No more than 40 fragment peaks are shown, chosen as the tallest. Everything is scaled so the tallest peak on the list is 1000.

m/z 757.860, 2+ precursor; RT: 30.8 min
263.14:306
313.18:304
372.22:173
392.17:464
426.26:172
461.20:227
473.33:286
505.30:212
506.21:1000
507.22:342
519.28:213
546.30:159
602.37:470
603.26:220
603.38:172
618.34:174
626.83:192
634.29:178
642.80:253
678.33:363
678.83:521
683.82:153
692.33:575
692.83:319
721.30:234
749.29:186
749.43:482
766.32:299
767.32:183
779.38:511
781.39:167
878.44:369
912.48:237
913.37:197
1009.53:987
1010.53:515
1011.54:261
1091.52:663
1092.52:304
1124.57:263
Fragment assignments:
* 473.33 = y4
* 602.37 = y5
* 749.43 = y6
* 912.48 = y7
* 1009.53 = y8
* 505.30 = y8(2+)
* 626.83 = y10(2+)
* 263.14 = b2
* 392.17 = b3
* 506.21 = b4
* 603.26 = b5
* 766.32 = b6
* 642.80 = b10(2+)
* 692.33 = b11(2+)
* 507.22 = b4 M+1
* 767.32 = b6 M+1
* 1010.53 = y8 M+1
Candidates:
#1 FDENPYFENKVL [99%]
Monoisotopic mass: 1513.7089 Da; Matched intensity: 53%; Protein match: Protein SET (SET, Q01105); Position in protein: 141-152

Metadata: The material is from Homo sapiens. Proteins were proteolysed with chymotrypsin. Analysis was carried out on timsTOF Pro 2. Fragment m/z values are accurate only to about 0.5.